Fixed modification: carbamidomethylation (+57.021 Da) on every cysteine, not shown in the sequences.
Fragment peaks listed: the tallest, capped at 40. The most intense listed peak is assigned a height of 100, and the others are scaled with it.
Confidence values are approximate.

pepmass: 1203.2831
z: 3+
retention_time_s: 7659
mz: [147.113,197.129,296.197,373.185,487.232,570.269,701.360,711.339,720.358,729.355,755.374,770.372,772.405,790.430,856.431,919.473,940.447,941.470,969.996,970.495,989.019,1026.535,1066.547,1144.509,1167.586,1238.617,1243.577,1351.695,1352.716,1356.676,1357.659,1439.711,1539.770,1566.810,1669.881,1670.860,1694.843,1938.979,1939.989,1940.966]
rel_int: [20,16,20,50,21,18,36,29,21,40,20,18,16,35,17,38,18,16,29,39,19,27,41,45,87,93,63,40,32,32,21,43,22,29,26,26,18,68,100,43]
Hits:
- ASIDGGEVTQGEVITVLPFQNTLATFETTGADVVK (prob. 0.90)
PTMs: none
Elemental formula: C159H255N39O56
Matched intensity: 75%
Cleavages seen: 14 of 34
Neutral mass: 3606.827 Da
Fragment assignments:
1939.99	y18 13C
1238.62	y12
1167.59	y11
1938.98	y18
1243.58	b13
373.19	int. PFQ
1144.51	b12
1439.71	b15-H2O
1066.55	y10
1351.70	y13
970.50	y18++ 13C
919.47	y9
701.36	int. PFQNTL
790.43	y8
1356.68	b14
970.00	y18++
711.34	b8-H2O
1566.81	y15
1026.54	y19++
1669.88	b17
1539.77	b16-NH3
487.23	int. PFQN
147.11	y1
1694.84	y16
940.45	b10-H2O

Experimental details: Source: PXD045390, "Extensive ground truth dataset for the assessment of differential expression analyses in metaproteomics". The protein sample was treated with trypsin for digestion. MS2 spectra: HCD, acquired on Orbitrap Exploris 480.